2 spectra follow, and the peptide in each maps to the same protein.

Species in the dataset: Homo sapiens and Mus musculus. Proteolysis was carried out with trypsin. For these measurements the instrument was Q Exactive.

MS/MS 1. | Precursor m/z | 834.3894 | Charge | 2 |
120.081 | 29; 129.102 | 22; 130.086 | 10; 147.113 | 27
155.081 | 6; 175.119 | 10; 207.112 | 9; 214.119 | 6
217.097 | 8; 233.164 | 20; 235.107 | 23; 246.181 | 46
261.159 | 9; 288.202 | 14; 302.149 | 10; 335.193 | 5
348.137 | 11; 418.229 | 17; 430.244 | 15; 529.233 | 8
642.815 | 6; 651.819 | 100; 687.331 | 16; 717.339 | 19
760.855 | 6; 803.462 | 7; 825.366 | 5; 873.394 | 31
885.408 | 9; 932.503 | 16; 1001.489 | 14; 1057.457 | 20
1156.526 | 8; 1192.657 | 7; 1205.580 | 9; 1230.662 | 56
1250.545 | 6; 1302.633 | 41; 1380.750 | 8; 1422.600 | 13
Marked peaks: y1 +K (147.113), y2 +V (246.181), y4 +GD (418.229), y7 +GPD (687.331), y9 +GE (873.394), y10 +K (1001.489), y12 +GF (1205.580), y13 +P (1302.633), y13++ (651.819), y14++ +M (717.339), y15++ +S (760.855), b2 +FS (235.107), b12 (1250.545), b14 +GD (1422.600), y1-H2O (129.102), y1-NH3 (130.086), y13-H2O++ (642.815), b2-H2O (217.097), b3-H2O (348.137), a2 (207.112), int(PG) (155.081), int(PGF) (302.149), int(PGFK) (430.244), immonium F (120.081)
Proposed peptides:
* FSMPGFKGEGPDGDVK, probability 99%

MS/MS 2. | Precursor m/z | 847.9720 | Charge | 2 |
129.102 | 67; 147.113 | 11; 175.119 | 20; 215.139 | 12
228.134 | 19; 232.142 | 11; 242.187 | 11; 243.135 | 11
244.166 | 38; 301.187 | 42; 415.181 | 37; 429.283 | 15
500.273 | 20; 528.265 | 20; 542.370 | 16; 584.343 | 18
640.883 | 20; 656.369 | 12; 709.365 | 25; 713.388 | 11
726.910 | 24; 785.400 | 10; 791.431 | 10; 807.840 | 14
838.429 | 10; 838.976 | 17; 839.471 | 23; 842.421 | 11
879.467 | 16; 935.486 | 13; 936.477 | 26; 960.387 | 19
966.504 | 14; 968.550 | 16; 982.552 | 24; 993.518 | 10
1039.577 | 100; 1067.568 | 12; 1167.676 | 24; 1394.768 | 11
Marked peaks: y1 +K (147.113), y2 +P (244.166), y3 +G (301.187), y4 +K (429.283), y5 +I (542.370), y9 (982.552), y10 +G (1039.577), y11 +K (1167.676), y11++ (584.343), y12++ +L (640.883), y14++ +GD (726.910), y15++ +E (791.431), b2 +LE (243.135), b4 +GD (415.181), b5 +L (528.265), b6 +K (656.369), b7 +G (713.388), b13 (1394.768), y1-H2O (129.102), a2 (215.139), a5 (500.273), prec-H2O++ (838.976), prec-NH3++ (839.471), int(LK) (242.187)
Proposed peptides:
* LEGDLKGPEVDIKGPK, probability 99%

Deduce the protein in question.
Neuroblast differentiation-associated protein AHNAK (AHNAK, Q09666, Homo sapiens).